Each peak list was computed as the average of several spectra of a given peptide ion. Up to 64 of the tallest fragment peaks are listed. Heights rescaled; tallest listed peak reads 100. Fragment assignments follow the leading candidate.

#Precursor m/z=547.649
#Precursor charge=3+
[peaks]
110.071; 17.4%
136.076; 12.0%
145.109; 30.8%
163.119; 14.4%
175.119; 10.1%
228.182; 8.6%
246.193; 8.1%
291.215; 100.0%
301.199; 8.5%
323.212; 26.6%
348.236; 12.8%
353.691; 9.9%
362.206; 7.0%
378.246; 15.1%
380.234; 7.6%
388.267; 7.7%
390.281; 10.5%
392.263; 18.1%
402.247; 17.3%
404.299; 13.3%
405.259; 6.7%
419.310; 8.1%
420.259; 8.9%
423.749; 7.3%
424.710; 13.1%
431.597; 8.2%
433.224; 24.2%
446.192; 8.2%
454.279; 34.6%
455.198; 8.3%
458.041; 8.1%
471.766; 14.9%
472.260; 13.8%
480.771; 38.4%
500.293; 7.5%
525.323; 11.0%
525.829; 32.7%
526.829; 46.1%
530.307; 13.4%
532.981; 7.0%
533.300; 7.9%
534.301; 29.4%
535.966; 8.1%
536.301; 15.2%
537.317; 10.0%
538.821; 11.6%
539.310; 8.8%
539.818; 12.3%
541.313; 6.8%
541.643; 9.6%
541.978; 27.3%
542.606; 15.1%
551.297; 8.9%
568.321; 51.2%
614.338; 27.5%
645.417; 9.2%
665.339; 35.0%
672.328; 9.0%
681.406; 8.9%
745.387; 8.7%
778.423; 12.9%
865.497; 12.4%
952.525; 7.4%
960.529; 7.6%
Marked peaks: {"291.215": "y1", "568.321": "y3", "480.771": "b6++", "454.279": "y2", "145.109": "tag ion", "541.978": "parent-NH3+++", "323.212": "b3++", "471.766": "b6-H2O++", "472.260": "b6-NH3++", "778.423": "y5-NH3", "136.076": "Y immonium", "537.317": "b7++", "541.643": "parent-H2O+++", "645.417": "b3", "681.406": "y4", "551.297": "y3-NH3", "380.234": "b4++", "960.529": "b6", "423.749": "b5++"}
Top hit: (itraq4)-K(itraq4)LDNSNINYK(itraq4) (confidence 99%)
Mods: an iTRAQ 4-plex tag on the N-terminus, an iTRAQ 4-plex tag on K1 and an iTRAQ 4-plex tag on K10
Monoisotopic mass: 1639.9259 Da
Bonds covered: 7 of 9
Order not fixed by the main ion series: K1-D3

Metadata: Origin (species): Plasmodium falciparum. Precursors were fragmented using HCD.